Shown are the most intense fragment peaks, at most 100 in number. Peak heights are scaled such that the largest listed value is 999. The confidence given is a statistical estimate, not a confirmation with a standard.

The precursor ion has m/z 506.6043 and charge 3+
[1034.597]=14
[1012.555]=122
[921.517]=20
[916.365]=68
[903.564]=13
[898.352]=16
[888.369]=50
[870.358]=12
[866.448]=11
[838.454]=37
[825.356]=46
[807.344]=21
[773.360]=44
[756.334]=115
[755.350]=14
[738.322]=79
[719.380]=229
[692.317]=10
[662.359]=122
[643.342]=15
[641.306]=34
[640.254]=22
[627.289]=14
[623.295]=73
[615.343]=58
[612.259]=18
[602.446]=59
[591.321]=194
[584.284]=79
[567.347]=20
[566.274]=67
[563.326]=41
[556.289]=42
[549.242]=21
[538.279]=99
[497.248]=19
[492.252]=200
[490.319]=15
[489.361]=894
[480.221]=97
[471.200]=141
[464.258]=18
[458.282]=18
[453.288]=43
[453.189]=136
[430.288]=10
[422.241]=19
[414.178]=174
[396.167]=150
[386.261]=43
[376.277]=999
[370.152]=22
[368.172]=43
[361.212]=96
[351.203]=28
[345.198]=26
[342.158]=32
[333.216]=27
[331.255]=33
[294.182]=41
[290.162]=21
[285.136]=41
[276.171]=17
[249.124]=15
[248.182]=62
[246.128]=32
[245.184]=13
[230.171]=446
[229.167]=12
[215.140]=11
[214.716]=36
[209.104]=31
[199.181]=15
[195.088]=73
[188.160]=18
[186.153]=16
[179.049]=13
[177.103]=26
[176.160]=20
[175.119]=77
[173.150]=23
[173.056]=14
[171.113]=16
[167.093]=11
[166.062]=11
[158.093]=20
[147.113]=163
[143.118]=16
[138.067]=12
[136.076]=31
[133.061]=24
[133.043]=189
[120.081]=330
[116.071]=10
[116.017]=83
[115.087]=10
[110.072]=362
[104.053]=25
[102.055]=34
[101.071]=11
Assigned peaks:
y1 +K[+229.1629]	376.277
y2 +I	489.361
y2^2+	245.184
y3 +I	602.446
b3 +EFH	414.178
b4 +G	471.200
b5 +L	584.284
b6 +G	641.306
b7 +D	756.334
b8 +C[+57.0215]	916.365
b3-18	396.167
b4-18	453.189
b5-18	566.274
b6-18	623.295
b7-18	738.322
b8-18	898.352
a1	102.055
a2	249.124
a5	556.289
a8	888.369
internal-GL-28	143.118
internal-HG-28	167.093
internal-GL	171.113
internal-GD	173.056
internal-HG	195.088
internal-FH	285.136
internal-FHG	342.158
H immonium	110.072
F immonium	120.081
C(cam) immonium	133.043
intact tag	230.171
Best hit: EFHGLGDC[+57.0215]IIK[+229.1629]
How sure: firm
Elemental formula: C65[13C]4H109N16[15N]O19S | Precursor error: -0.0 ppm | Backbone bonds with an ion: 8 of 10 | From protein: ADP/ATP translocase 1 (SLC25A4, P12235) | Species: Homo sapiens | Precursor neutral mass: 1516.791 Da | Stretches of unproven order: E1-H3

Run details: The sample was prepared from Homo sapiens. Peptides were produced with trypsin as the protease. Spectra from Q Exactive HF-X. Multiply charged fragments may be listed at their singly charged m/z, since the data were charge-deconvoluted.